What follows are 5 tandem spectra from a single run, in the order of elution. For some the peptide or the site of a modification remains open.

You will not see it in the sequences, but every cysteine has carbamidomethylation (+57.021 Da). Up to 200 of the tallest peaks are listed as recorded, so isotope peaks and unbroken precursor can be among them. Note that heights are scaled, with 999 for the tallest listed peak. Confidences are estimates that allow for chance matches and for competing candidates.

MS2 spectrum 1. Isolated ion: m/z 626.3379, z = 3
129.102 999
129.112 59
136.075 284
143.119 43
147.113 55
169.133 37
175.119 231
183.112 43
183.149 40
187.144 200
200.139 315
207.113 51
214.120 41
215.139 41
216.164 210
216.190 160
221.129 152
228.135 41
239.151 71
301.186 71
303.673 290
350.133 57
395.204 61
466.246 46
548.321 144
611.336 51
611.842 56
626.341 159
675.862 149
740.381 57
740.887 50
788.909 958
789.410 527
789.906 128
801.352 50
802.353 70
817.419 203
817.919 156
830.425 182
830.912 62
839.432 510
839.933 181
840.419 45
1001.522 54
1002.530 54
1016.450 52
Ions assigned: y1 (175.119), y4 (548.321), y9 2+ (611.336), y10 2+ (675.862), y11 2+ (740.381), y12 2+ (788.909), y13 2+ (839.432), b2 (200.139), b3 (301.186), y13-H2O 2+ (830.425), y13-NH3 2+ (830.912), b2-NH3 (183.112), immonium R (129.112), immonium Y (136.075), y9 2+ 13C (611.842), y11 2+ 13C (740.887), y12 2+ 13C (789.410), y12 2+ 13C2 (789.906), y13 2+ 13C (839.933)
Best match: AKTPEEFREQLPYIR - near certain
Chemical formula: C85H133N23O25
Theoretical neutral mass: 1875.9843 Da
Observed mass: 1875.992 Da

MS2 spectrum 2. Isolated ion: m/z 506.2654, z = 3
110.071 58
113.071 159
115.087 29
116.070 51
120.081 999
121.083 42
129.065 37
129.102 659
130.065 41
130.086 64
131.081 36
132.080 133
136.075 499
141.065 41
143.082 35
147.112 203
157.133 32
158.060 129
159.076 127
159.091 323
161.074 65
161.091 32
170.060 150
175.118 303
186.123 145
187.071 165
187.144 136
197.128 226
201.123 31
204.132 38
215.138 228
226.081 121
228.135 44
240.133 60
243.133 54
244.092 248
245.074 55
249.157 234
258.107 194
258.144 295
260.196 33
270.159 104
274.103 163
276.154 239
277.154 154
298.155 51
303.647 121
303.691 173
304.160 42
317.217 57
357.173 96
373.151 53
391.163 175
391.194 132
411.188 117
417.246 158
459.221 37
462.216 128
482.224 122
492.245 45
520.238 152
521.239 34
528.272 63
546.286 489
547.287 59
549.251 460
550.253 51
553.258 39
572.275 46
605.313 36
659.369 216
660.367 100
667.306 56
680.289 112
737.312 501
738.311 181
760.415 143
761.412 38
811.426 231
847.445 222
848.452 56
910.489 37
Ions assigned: y1 (175.118), y2 (304.160), y3 (417.246), y4 (546.286), y5 (659.369), y6 (760.415), y7 (847.445), b2 (243.133), y4-H2O (528.272), b4-H2O (411.188), b5-H2O (482.224), b6-H2O (553.258), a2 (215.138), y4 13C (547.287), y5 13C (660.367), y6 13C (761.412), y7 13C (848.452)
Best match: ELADAAVSTIEIER - near certain
Chemical formula: C64H109N17O25
Theoretical neutral mass: 1515.7781 Da
Observed mass: 1515.774 Da
Probably mixed in: YINEFLGMSADEK (3+, m/z 506.24): y1 (147.112), y2 (276.154), b2 (277.154), b3 (391.194), y4 (462.216), b4 (520.238), y5 (549.251), b5 (667.306), y6 (680.289), y7 (737.312)

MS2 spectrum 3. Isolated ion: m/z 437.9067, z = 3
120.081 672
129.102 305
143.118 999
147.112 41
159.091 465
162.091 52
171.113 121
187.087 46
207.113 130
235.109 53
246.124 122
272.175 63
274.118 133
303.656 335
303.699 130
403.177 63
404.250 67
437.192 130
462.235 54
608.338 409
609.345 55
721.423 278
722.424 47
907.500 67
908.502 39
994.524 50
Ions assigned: y1 (147.112), y3 (404.250), y5 (608.338), y6 (721.423), y7 (907.500), y8 (994.524), b2 (171.113), y1-H2O (129.102), a2 (143.118), FS-CO internal (207.113), FS internal (235.109), SW-CO internal (246.124), SW internal (274.118), GFKE internal (462.235), immonium F (120.081), immonium W (159.091), y5 13C (609.345), y6 13C (722.424), y7 13C (908.502)
Best match: GIFSWIGFKEK - near certain
Chemical formula: C65H94N14O15
Theoretical neutral mass: 1310.7023 Da
Observed mass: 1310.698 Da

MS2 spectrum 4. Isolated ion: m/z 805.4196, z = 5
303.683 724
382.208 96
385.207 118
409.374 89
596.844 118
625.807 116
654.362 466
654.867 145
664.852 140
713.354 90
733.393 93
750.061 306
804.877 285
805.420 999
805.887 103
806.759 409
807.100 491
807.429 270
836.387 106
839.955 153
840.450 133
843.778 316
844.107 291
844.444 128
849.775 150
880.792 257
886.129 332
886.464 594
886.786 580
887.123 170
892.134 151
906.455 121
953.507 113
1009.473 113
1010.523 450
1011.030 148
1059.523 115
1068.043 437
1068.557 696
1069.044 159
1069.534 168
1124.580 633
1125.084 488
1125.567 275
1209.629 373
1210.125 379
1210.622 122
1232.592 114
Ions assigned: y10 2+ (596.844), y11 2+ (654.362), y14 2+ (839.955), y16 2+ (953.507), y17 2+ (1010.523), y18 2+ (1068.043), y19 2+ (1124.580), y19 3+ (750.061), y21 2+ (1209.629), y23 3+ (892.134), y18-NH3 2+ (1059.523), b4-H2O (385.207), b11-H2O (1232.592), y11 2+ 13C (654.867), y14 2+ 13C (840.450), y17 2+ 13C (1011.030), y19 2+ 13C (1125.084), y21 2+ 13C (1210.125), y21 2+ 13C2 (1210.622)
Best match: LTSTPLSLCNYVQQGIIDNNIKQDDRANHELAILR - very likely
Chemical formula: C172H284N52O57S
Theoretical neutral mass: 4022.0644 Da
Observed mass: 4022.062 Da

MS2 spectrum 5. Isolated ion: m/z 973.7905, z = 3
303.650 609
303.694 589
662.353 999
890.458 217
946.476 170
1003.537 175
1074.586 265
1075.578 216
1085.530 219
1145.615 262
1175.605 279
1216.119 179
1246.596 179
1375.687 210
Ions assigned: y8 (946.476), y9 (1074.586), y10 (1175.605), y12 (1375.687), y19 2+ (1085.530)
Best match: EVDENYSAFDFVQEATKEIANICAR - toss-up
Observed mass: 2918.350 Da

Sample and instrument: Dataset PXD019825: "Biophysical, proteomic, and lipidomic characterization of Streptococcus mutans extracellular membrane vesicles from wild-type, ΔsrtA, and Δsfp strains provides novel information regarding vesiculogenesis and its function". The sample is from Streptococcus mutans serotype C. Bligh and Dyer protein extraction, trypsin/Lys-C digestion, nanoLC on C18 with a 260 min gradient, Q Exactive HF Orbitrap, label-free, data-dependent acquisition. Sample details: material: cytoplasmic membrane; medium: Terleckyj defined medium; genotype: wild type. The digestion used trypsin. Run on Q Exactive HF.